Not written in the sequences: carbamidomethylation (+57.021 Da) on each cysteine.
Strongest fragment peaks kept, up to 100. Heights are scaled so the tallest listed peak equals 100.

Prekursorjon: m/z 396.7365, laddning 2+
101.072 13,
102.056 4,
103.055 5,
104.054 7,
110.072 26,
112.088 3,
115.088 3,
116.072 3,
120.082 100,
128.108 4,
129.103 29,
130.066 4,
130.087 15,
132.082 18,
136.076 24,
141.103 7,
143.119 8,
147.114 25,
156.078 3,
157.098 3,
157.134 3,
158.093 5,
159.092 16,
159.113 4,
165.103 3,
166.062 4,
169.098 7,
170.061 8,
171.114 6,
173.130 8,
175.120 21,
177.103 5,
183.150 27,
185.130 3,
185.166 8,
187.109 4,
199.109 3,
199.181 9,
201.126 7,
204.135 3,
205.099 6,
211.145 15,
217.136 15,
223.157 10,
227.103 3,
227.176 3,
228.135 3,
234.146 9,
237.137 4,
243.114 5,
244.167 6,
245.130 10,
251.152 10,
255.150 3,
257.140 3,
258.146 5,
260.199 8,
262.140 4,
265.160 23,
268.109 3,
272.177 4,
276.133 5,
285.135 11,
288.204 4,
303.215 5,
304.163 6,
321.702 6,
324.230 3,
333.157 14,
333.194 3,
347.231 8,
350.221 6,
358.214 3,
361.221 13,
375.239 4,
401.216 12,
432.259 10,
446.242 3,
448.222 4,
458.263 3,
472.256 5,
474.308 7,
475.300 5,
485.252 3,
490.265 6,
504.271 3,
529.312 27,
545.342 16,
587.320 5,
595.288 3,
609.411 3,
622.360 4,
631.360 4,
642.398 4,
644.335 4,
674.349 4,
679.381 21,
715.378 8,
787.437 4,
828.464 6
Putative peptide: IGFQLSK - strong
Elemental formula: C37H61N9O10
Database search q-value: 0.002
From protein: Small ribosomal subunit protein uS4 (RPS9B, A0A1D8PGY8)
Precursor neutral mass: 791.458 Da
Assigned peaks: {"120.082": "Imm-F", "129.103": "y1-H2O", "147.114": "y1", "679.381": "y6", "130.087": "y1-NH3", "333.157": "internal GFQ", "101.072": "Imm-Q", "234.146": "y2", "347.231": "y3", "143.119": "a2", "171.114": "b2", "622.360": "y5", "458.263": "y4-NH3", "446.242": "b4"}

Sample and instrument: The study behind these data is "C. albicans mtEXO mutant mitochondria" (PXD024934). Sample organism: Candida albicans. Experimental condition: material: isolated mitochondria; extract: FASP trypsin digest. The protease here was trypsin. Note that the data were acquired on LTQ Orbitrap Elite with HCD fragmentation.